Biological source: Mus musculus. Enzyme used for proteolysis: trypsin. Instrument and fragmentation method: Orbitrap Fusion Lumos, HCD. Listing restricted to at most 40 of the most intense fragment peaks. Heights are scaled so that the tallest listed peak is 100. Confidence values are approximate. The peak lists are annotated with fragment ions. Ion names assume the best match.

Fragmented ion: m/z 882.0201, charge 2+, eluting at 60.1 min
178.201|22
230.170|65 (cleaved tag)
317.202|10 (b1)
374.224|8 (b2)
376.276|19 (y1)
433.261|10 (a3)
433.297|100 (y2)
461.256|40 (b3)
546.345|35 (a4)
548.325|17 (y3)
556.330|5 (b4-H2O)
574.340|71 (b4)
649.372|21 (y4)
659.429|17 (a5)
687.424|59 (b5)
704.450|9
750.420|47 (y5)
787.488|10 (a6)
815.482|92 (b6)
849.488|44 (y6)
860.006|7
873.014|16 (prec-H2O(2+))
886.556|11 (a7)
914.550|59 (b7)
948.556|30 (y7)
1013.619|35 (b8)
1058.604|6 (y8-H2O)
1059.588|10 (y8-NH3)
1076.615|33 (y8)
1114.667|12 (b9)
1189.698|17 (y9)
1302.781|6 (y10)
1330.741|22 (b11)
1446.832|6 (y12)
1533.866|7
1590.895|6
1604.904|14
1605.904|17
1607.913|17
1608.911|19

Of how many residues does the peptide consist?
It has 13 residues.

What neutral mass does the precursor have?
1762.026 Da, calculated as (m/z − 1.00728) × 2.

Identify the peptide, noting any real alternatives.
[+229.1629]-SGSLIQVVTTDGK[+229.1629]
Conf.: 0.99

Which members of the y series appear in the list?
y1, y2, y3, y4, y5, y6, y7, y8, y9, y10 and y12.

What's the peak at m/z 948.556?
For m/z 948.556, the assignment is y7: the last 7 residues (VVTTDGK), charge 1+.